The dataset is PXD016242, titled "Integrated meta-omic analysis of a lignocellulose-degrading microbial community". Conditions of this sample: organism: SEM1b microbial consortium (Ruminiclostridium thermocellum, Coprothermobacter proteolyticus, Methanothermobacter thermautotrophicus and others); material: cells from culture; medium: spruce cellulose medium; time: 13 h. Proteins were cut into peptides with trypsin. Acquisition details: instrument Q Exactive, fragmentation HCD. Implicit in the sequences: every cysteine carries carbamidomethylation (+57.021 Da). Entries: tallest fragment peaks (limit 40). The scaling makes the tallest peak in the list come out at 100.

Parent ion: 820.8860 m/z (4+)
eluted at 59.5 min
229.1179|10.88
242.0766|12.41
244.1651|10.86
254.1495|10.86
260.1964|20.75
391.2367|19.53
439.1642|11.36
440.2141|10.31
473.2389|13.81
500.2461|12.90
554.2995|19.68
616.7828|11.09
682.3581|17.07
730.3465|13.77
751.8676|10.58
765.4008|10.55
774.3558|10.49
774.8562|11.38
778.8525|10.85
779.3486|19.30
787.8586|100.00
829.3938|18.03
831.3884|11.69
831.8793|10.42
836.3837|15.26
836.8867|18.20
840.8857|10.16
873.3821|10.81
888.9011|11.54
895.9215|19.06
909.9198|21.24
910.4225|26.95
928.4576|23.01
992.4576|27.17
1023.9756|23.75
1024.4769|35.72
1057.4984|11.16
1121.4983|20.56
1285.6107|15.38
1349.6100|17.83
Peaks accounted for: a3 at 244.1651; b3-H2O at 254.1495; y2 at 260.1964; y3 at 391.2367; internal YM(+15.99)Q at 439.1642; internal INDP at 440.2141; internal DPFI at 473.2389; b5 at 500.2461; y4 at 554.2995; y5 at 682.3581; y6-CH4SO at 765.4008; y6 at 829.3938; y7-CH4SO at 928.4576; y7 at 992.4576; y8-CH4SO at 1057.4984; y8 at 1121.4983; y10-CH4SO at 1285.6107; y10 at 1349.6100
Top hit: ASLNNPNVEVVGINDPFIDLEYM(+15.99)QYMLK, carrying a calcium ion in place of two protons (+37.947 Da) at an undetermined site
Confidence in the match: 40%
Alternative assignments: none found